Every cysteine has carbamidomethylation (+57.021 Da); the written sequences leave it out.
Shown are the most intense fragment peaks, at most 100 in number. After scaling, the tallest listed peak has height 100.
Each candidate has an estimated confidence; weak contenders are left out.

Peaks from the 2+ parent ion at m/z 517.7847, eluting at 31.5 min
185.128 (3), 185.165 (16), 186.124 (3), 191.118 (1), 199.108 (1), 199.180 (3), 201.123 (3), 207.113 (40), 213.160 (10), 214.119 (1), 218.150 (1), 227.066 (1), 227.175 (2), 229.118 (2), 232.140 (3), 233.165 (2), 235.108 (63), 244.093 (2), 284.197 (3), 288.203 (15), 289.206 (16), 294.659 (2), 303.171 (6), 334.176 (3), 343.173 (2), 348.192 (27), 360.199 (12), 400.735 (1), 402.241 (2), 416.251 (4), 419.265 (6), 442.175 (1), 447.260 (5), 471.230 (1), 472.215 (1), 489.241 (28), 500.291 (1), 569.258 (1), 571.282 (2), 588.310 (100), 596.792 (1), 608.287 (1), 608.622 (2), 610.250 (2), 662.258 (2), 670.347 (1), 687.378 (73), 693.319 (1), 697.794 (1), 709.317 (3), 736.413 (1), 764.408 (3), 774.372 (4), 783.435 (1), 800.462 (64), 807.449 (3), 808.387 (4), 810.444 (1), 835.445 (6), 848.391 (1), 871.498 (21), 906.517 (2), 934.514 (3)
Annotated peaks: y2 +GR (232.140) | y3 +Q (360.199) | y4 +E (489.241) | y5 +V (588.310) | y5++ (294.659) | y6 +V (687.378) | y7 +L (800.462) | y7++ (400.735) | y8 +A (871.498) | b2 +YA (235.108) | b3 +L (348.192) | b4 +V (447.260) | y3-NH3 (343.173) | y4-H2O (471.230) | y4-NH3 (472.215) | y5-NH3 (571.282) | y6-NH3 (670.347) | y7-NH3 (783.435) | a2 (207.113) | a4 (419.265) | int. AL (185.128) | int. LV-CO (185.165) | int. VE-CO (201.123) | int. LV (213.160) | int. VE (229.118) | int. ALV (284.197)
What it could be:
1) YALVVEQGR (confidence 0.99)
Elemental formula: C46H75N13O14; Precursor mass error: -0.8 ppm; Backbone bonds with an ion: 7 of 8; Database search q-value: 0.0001; From protein: Redoxin domain-containing protein (CTHT_0017520, G0S2K2); Location: 166-174; Organism: Chaetomium thermophilum; Neutral mass: 1033.555 Da; Residues the ladder does not order: G8-R9

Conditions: The sample derives from Thermochaetoides thermophila. Conditions of this sample: material: purified mitochondrial complex I. Proteolysis was carried out with trypsin. For these measurements the instrument was Orbitrap Fusion Lumos and fragmentation was done by HCD.